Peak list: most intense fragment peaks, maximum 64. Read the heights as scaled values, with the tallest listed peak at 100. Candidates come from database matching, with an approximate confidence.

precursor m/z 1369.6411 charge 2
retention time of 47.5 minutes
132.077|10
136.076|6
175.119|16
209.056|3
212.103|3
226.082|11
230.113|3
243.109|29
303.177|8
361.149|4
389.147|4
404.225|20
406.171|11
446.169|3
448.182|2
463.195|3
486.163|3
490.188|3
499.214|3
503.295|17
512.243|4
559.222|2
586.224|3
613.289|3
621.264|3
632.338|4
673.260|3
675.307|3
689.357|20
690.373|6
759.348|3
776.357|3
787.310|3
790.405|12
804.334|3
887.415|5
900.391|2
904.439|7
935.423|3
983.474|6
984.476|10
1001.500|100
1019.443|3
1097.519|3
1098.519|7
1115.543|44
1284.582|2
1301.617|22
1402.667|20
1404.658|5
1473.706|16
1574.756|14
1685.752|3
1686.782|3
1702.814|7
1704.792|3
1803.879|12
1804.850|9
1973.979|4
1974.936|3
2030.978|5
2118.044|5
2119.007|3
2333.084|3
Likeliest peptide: NQYGGTSGGLTQTATWNPNTGEVTQR, almost certain, 99%
Theoretical neutral mass: 2737.2692 Da
Mass error: -0.6 ppm
Share of listed intensity explained: 83%
Backbone bonds with an ion: 22 of 25
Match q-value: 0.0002
Protein match: Galactose oxidase (ALT_3262, A0AAN4PGI6)
Neutral mass: 2737.268 Da
Order taken from the database: N1-Q2, G5-T6, G9-L10
Explained peaks: Y immonium 136.076, y1 175.119, int(NP) 212.103, b2-NH3 226.082, int(TQ) 230.113, b2 243.109, y2 303.177, b3-NH3 389.147, y3 404.225, b3 406.171, b4-NH3 446.169, b4 463.195, int(PNTGE) 499.214, y4 503.295, b6 621.264, y5 632.338, y6 689.357, y7 790.405, b9-H2O 804.334, y8-NH3 887.415, y8 904.439, b10 935.423, y9-NH3 984.476, y9 1001.500, b11-NH3 1019.443, y10-H2O 1097.519, y10-NH3 1098.519, y10 1115.543, y11-NH3 1284.582, y11 1301.617, y12 1402.667, y13 1473.706, y14 1574.756, y15 1702.814, y16 1803.879, y18 1973.979, y19 2030.978, y20 2118.044, y23 2333.084

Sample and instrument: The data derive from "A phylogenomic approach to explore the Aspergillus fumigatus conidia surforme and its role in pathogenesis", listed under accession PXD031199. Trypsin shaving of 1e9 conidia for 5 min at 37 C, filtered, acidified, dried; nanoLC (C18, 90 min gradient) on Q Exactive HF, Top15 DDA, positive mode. Experimental condition: material: conidial surface peptides (trypsin shaving); medium: potato dextrose agar. The enzyme used for digestion was trypsin. Spectra were acquired on Q Exactive HF.